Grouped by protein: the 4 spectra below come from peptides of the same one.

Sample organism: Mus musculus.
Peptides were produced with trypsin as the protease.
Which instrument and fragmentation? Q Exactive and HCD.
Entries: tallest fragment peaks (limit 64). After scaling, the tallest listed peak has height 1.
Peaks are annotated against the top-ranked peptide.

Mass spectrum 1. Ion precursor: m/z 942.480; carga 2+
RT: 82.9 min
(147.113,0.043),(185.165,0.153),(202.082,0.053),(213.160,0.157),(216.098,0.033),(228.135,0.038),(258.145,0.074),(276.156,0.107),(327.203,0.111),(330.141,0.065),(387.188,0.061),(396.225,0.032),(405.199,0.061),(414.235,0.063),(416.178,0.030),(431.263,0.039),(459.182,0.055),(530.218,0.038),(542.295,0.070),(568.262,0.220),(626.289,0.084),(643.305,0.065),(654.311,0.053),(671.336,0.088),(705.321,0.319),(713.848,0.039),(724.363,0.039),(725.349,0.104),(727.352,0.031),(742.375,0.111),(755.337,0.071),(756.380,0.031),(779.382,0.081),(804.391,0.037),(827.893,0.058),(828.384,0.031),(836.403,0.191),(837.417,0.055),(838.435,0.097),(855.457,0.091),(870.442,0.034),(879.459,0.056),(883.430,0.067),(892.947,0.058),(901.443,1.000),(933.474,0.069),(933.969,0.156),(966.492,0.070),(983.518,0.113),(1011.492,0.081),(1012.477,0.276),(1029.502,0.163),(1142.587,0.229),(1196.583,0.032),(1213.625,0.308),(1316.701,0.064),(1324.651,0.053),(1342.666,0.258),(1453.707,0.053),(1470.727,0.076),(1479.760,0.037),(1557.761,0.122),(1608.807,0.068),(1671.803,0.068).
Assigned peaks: {"147.113": "y1", "276.156": "y2", "405.199": "y3", "568.262": "y4", "705.321": "y5", "804.391": "y6", "901.443": "y7", "1029.502": "y8", "1142.587": "y9", "1213.625": "y10", "1342.666": "y11", "1470.727": "y12", "1557.761": "y13", "779.382": "y13(2+)", "1671.803": "y14", "836.403": "y14(2+)", "892.947": "y15(2+)", "213.160": "b2", "327.203": "b3", "414.235": "b4", "542.295": "b5", "671.336": "b6", "742.375": "b7", "855.457": "b8", "983.518": "b9", "1316.701": "b12", "1479.760": "b13", "1608.807": "b14", "258.145": "y2-18", "387.188": "y3-18", "883.430": "y7-18", "1011.492": "y8-18", "1012.477": "y8-17", "1324.651": "y11-18", "1453.707": "y12-17", "727.352": "y12-17(2+)", "827.893": "y14-17(2+)", "396.225": "b4-18", "654.311": "b6-17", "724.363": "b7-18", "725.349": "b7-17", "838.435": "b8-17", "966.492": "b9-17", "185.165": "a2", "933.474": "precursor-18(2+)", "933.969": "precursor-17(2+)", "202.082": "int. NS", "216.098": "int. SQ", "228.135": "int. LN", "330.141": "int. NSQ", "416.178": "int. SQEA", "459.182": "int. NSQE", "755.337": "int. PVHYEE"}
Putative peptide: VLNSQEALQPVHYEEK
ID confidence: very high, 99%
Alternative assignments: none

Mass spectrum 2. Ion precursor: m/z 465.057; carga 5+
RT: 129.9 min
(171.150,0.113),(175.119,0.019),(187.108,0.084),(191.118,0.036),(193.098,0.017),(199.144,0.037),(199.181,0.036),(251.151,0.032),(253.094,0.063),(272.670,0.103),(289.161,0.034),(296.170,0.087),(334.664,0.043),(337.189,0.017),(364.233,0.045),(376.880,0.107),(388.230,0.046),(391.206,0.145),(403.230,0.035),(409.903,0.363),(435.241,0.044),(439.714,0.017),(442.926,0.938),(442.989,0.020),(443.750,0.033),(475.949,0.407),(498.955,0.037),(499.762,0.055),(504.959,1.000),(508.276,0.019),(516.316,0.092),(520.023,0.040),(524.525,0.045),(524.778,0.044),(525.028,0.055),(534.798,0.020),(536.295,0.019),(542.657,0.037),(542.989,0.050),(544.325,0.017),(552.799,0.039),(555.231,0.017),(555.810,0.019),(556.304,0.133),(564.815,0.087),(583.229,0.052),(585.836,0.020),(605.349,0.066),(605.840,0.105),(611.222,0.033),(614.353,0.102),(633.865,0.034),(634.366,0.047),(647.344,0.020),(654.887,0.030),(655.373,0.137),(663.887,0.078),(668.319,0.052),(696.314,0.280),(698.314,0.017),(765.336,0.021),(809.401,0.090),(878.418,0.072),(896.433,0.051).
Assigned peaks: {"175.119": "y1", "289.161": "y3", "388.230": "y4", "272.670": "y5(2+)", "443.750": "y8(2+)", "296.170": "y8(3+)", "508.276": "y9(2+)", "564.815": "y10(2+)", "376.880": "y10(3+)", "614.353": "y11(2+)", "409.903": "y11(3+)", "663.887": "y12(2+)", "442.926": "y12(3+)", "475.949": "y13(3+)", "504.959": "y14(3+)", "542.657": "y15(3+)", "364.233": "b3", "696.314": "b6", "809.401": "b7", "896.433": "b8", "435.241": "y8-17(2+)", "499.762": "y9-17(2+)", "555.810": "y10-18(2+)", "556.304": "y10-17(2+)", "605.349": "y11-18(2+)", "605.840": "y11-17(2+)", "655.373": "y12-17(2+)", "878.418": "b8-18", "439.714": "b8-18(2+)", "199.181": "a2", "668.319": "a6", "171.150": "int. VV-28", "187.108": "int. SV", "199.144": "int. VV", "251.151": "int. LH", "253.094": "int. HD", "542.989": "y15(3+) 13C"}
Putative peptide: LLHDC[Carbamidomethyl]GLSVVVLEARDRVGGR
ID confidence: very high, 99%
Alternative assignments: none

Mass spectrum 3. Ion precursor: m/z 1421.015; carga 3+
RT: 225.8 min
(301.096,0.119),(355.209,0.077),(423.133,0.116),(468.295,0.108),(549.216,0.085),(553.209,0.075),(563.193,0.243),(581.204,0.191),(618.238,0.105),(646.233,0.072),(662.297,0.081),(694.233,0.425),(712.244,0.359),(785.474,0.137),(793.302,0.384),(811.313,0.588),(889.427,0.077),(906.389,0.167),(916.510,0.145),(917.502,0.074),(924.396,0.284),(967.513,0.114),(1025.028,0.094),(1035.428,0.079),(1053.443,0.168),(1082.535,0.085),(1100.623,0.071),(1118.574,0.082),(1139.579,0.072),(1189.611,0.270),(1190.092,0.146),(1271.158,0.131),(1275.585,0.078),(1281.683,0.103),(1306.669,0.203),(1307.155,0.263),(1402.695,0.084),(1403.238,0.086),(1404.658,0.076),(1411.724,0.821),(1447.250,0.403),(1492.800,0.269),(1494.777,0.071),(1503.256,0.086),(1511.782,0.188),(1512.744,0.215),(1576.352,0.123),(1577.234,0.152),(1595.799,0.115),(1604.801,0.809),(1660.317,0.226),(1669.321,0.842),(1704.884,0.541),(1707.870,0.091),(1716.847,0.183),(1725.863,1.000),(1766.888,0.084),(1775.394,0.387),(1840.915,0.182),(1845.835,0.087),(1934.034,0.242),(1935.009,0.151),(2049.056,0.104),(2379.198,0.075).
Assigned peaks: {"355.209": "y3", "468.295": "y4", "785.474": "y7", "916.510": "y8", "1100.623": "y10", "1492.800": "y14", "1704.884": "y16", "1934.034": "y18", "967.513": "y18(2+)", "2049.056": "y19", "1025.028": "y19(2+)", "1082.535": "y20(2+)", "1189.611": "y22(2+)", "1306.669": "y24(2+)", "1411.724": "y26(2+)", "1447.250": "y27(2+)", "1511.782": "y28(2+)", "1604.801": "y30(2+)", "1669.321": "y31(2+)", "1725.863": "y32(2+)", "1775.394": "y33(2+)", "1840.915": "y34(2+)", "423.133": "b3", "581.204": "b5", "712.244": "b6", "811.313": "b7", "924.396": "b8", "1053.443": "b9", "1503.256": "y28-17(2+)", "1595.799": "y30-18(2+)", "1660.317": "y31-18(2+)", "1716.847": "y32-18(2+)", "1766.888": "y33-17(2+)", "563.193": "b5-18", "694.233": "b6-18", "793.302": "b7-18", "906.389": "b8-18", "1035.428": "b9-18", "553.209": "a5"}
Putative peptide: DFC[Carbamidomethyl]GTMVIEGEEAPIAYTLDDTKPDGTYAAIMGFILAHK
ID confidence: very high, 99%
Alternative assignments: none

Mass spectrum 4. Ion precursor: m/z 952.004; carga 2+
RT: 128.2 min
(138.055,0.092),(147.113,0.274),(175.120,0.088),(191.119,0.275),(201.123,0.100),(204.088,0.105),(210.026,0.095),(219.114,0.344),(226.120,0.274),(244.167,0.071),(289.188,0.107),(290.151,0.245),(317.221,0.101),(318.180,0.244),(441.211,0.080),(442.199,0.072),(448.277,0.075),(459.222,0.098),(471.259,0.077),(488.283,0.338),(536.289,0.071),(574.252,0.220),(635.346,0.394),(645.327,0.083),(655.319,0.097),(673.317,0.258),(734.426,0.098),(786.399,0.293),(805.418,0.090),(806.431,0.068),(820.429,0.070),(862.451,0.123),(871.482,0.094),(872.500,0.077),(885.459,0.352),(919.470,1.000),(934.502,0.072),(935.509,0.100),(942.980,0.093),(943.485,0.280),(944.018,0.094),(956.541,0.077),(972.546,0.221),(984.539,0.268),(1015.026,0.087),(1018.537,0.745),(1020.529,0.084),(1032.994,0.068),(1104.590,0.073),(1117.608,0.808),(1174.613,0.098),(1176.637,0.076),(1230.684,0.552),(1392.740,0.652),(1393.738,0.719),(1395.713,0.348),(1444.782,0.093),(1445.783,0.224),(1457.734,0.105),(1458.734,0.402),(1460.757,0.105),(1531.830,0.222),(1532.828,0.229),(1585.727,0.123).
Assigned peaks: {"147.113": "y1", "289.188": "y3", "805.418": "y9", "862.451": "y10", "919.470": "y11", "1018.537": "y12", "1117.608": "y13", "1230.684": "y14", "1444.782": "y16", "1531.830": "y17", "459.222": "b4", "574.252": "b5", "673.317": "b6", "786.399": "b7", "885.459": "b8", "984.539": "b9", "201.123": "y2-17", "441.211": "b4-18", "442.199": "b4-17", "1395.713": "b15-17", "645.327": "a6", "956.541": "a9", "943.485": "precursor-17(2+)", "1532.828": "y17 13C"}
Putative peptide: [Acetyl]-SNKSDVIVVGGGISGMAAAK
ID confidence: very high, 99%
Alternative assignments: none

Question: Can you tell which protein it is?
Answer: Amine oxidase [flavin-containing] B (Maob, Q8BW75).

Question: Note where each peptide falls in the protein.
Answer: SNKSDVIVVGGGISGMAAAK (2-21), LLHDCGLSVVVLEARDRVGGR (22-42), DFCGTMVIEGEEAPIAYTLDDTKPDGTYAAIMGFILAHK (310-348), VLNSQEALQPVHYEEK (371-386).

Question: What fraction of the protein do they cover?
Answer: 18%, that is 96 of 520 residues.